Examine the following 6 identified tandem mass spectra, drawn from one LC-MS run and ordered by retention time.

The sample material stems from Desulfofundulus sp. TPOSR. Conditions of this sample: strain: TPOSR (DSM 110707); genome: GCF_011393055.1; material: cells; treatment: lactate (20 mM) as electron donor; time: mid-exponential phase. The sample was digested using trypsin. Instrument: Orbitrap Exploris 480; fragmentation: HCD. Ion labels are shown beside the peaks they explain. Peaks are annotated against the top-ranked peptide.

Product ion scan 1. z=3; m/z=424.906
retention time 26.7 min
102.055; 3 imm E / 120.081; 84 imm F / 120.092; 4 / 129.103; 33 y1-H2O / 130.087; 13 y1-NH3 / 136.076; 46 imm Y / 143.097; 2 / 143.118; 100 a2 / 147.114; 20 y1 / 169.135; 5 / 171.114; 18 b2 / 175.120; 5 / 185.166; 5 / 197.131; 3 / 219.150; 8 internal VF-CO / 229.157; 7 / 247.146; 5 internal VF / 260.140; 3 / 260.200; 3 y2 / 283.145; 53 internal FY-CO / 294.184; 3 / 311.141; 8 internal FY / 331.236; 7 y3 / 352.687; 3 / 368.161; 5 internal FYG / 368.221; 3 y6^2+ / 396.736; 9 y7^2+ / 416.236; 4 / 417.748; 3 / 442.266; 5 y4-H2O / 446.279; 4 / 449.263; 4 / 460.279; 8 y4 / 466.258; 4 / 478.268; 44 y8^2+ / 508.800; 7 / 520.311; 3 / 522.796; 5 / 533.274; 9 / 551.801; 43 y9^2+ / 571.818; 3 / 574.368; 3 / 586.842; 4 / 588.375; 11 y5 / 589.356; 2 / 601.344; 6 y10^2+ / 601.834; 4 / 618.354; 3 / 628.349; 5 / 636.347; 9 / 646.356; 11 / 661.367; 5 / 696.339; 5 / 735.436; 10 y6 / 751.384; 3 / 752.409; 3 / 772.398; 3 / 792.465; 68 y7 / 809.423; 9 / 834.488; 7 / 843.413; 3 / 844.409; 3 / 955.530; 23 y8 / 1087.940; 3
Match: AVFYGFKEALK (confident, 99%)
Intensity explained: 79%
From protein: Indolepyruvate oxidoreductase subunit IorA (SAMN02745219_00227, A0A1M6APK7)

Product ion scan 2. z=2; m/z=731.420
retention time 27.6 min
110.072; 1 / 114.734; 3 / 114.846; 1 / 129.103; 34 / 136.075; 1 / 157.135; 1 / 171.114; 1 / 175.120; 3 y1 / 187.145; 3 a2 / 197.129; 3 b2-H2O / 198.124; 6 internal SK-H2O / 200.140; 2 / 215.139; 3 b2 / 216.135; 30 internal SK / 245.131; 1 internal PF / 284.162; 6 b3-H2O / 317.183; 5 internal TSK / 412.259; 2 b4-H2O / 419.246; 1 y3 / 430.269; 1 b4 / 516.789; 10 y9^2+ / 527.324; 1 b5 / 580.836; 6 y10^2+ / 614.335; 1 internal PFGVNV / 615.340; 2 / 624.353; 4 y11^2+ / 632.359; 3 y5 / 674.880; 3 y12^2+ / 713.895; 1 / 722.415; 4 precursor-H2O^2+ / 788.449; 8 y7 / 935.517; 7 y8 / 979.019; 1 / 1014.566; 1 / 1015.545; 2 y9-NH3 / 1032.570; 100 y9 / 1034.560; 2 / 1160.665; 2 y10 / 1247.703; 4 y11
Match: LTSKPFGVNVMLR (confident, 99%)
Intensity explained: 81%
From protein: Probable nitronate monooxygenase (SAMN02745219_01236, A0A1M6EL38)

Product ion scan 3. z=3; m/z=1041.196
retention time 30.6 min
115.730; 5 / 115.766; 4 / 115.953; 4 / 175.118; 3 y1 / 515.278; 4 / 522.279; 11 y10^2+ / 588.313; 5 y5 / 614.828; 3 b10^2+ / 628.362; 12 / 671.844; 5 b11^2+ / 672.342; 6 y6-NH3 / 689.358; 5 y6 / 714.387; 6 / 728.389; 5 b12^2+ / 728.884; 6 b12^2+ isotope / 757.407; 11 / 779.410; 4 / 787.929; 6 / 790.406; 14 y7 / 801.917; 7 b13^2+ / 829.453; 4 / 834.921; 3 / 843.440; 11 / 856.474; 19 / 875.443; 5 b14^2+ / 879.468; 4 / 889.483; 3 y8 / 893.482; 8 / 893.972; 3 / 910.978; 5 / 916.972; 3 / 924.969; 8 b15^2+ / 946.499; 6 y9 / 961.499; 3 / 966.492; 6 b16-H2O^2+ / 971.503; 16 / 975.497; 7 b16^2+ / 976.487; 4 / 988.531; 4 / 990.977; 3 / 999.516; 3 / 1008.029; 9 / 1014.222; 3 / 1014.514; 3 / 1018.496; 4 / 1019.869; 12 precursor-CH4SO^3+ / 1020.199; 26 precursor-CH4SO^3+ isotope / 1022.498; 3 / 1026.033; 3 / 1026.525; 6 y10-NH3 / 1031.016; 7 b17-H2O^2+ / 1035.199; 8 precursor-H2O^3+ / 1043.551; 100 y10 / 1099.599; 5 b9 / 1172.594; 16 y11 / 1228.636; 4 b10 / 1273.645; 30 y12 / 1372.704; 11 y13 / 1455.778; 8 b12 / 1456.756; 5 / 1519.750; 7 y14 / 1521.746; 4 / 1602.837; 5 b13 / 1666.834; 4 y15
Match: MNKILEVDRENLFM[Oxidation]VTEPGVTTGEVQR (confident, 99%)
Intensity explained: 66%
From protein: FAD-binding protein (GFC01_11545, A0A6N7IS55)

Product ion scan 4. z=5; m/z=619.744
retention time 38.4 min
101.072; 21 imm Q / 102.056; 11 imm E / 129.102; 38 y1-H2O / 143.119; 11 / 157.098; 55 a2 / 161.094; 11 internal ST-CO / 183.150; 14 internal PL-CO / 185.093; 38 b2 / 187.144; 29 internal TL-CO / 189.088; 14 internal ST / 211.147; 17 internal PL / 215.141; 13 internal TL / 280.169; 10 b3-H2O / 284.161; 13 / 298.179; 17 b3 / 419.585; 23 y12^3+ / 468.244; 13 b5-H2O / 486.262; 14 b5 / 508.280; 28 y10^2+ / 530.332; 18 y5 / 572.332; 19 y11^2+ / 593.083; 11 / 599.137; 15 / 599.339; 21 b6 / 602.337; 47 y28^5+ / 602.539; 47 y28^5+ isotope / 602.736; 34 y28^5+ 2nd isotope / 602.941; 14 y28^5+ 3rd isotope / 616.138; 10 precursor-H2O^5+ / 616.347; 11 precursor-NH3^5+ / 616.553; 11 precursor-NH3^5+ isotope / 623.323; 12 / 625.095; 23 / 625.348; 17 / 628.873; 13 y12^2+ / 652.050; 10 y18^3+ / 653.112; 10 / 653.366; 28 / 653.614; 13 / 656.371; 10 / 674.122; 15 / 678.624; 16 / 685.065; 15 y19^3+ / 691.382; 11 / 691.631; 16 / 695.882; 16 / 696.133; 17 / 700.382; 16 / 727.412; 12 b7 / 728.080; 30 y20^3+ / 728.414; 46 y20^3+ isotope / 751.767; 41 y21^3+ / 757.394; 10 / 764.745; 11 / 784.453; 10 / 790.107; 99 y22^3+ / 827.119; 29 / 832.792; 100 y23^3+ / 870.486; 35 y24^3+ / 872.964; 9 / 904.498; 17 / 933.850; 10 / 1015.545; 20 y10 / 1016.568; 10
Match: SPLSTLQDAEVERVLAELKGGNEKVVNAK (fairly confident, 90%)
Intensity explained: 73%
From protein: Translation initiation factor IF-2 (infB, A0A1M6B4N7)

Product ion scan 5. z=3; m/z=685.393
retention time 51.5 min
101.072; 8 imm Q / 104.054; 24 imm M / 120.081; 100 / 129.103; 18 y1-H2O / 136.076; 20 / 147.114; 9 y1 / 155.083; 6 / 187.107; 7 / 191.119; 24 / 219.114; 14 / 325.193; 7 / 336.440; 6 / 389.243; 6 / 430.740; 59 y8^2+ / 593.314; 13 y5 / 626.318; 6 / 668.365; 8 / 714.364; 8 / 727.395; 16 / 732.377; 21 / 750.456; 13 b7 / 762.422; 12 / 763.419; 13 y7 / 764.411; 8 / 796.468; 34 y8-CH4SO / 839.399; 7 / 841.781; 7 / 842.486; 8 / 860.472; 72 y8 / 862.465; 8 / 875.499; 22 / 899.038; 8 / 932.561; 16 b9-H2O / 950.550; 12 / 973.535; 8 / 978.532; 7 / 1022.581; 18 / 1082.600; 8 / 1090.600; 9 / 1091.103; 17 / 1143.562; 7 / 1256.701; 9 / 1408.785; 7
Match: LGPIQQIISMIPGLGNM[Oxidation]KK (fairly confident, 90%)
Intensity explained: 39%
From protein: Signal recognition particle protein (ffh, A0A1M6KU80)

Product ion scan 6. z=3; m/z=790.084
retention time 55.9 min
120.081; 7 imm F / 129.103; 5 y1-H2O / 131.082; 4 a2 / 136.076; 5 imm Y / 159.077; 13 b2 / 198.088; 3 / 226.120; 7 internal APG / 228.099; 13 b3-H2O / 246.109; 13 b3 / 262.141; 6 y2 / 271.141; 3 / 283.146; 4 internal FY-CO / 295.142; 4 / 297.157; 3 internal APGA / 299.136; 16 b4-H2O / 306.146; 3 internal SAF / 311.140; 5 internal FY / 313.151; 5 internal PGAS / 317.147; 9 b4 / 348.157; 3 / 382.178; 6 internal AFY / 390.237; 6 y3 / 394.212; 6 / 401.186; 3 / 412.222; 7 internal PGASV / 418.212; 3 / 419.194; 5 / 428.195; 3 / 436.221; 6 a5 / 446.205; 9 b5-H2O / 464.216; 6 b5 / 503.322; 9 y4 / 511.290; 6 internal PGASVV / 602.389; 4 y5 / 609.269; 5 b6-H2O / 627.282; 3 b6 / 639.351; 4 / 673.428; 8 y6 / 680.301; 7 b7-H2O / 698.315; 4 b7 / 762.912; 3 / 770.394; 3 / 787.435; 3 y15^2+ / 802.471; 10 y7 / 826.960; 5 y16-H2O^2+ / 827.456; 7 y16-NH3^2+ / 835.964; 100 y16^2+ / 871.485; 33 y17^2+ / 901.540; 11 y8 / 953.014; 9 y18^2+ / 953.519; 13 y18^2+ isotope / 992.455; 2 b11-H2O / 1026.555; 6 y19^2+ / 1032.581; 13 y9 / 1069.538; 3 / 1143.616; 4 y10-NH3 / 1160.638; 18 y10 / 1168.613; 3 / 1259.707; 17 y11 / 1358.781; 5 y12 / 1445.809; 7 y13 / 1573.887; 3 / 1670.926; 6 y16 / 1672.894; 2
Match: TGSAFYAPGASVVQMVEAVLKDK (confident, 99%)
Intensity explained: 90%
From protein: Malate dehydrogenase (mdh, A0A1M6BJ77)